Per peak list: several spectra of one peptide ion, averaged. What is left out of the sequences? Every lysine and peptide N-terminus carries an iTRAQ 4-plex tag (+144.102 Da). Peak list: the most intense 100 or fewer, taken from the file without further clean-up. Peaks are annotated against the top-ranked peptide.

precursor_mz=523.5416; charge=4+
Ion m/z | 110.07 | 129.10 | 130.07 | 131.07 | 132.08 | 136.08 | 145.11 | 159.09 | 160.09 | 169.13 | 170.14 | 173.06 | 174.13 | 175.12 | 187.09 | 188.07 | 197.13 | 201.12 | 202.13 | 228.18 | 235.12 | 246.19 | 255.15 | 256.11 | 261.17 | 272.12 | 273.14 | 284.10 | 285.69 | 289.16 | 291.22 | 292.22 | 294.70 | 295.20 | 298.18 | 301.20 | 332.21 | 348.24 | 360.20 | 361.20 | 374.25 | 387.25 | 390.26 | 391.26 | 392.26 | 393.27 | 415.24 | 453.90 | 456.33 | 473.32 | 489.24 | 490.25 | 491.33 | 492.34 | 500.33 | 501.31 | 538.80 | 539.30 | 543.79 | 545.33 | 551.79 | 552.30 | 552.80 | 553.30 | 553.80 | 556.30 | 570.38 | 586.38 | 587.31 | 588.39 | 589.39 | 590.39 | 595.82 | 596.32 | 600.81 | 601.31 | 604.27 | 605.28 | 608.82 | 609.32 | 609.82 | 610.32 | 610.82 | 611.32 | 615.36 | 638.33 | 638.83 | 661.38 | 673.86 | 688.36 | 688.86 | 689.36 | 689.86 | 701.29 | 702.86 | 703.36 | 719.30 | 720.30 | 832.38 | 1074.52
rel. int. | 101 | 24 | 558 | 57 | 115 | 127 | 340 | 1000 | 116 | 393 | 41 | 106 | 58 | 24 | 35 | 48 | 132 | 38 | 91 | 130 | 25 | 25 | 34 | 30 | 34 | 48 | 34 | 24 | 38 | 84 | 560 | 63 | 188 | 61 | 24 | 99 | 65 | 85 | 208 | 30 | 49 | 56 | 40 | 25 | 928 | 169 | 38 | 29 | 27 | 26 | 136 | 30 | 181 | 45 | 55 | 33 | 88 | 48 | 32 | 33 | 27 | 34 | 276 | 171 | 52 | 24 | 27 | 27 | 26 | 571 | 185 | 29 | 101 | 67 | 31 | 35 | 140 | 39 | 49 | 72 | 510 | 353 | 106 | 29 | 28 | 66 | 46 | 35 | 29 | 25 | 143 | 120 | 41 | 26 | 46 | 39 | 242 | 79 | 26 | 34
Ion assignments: 291.22 is y1 +K | 392.26 is y2 +T | 491.33 is y3 +V | 588.39 is y4 +P | 294.70 is y4++ | 202.13 is b1 +G | 289.16 is b2 +S | 360.20 is b3 +A | 489.24 is b4 +E | 604.27 is b5 +D | 719.30 is b6 +D | 832.38 is b7 +L | 552.80 is b8++ +K | 609.82 is b9++ +N | 702.86 is b10++ +W | 374.25 is y2-H2O | 473.32 is y3-H2O | 570.38 is y4-H2O | 285.69 is y4-H2O++ | 701.29 is b6-H2O | 543.79 is b8-H2O++ | 600.81 is b9-H2O++ | 601.31 is b9-NH3++ | 174.13 is a1 | 261.17 is a2 | 332.21 is a3 | 169.13 is int VP-CO | 197.13 is int VP | 201.12 is int VT | 298.18 is int PVT | 387.25 is int KN | 500.33 is int LKN | 501.31 is int DLK | 615.36 is int DLKN | 159.09 is imm. W | 145.11 is intact tag | 160.09 is imm. W isotope | 170.14 is int VP-CO isotope | 292.22 is y1 isotope | 295.20 is y4++ isotope | 361.20 is b3 isotope | 393.27 is y2 isotope | 490.25 is b4 isotope | 492.34 is y3 isotope | 553.30 is b8++ isotope | 553.80 is b8++ 2nd isotope | 589.39 is y4 isotope | 590.39 is y4 2nd isotope | 605.28 is b5 isotope | 610.32 is b9++ isotope | 610.82 is b9++ 2nd isotope | 611.32 is b9++ 3rd isotope | 703.36 is b10++ isotope | 720.30 is b6 isotope
First choice: GSAEDDLKNWVPVTK [confident]
Calculated monoisotopic mass: 2090.1373 Da
Cleavages seen: 14 of 14

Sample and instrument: Origin (species): Plasmodium falciparum. Peptides were fragmented with HCD.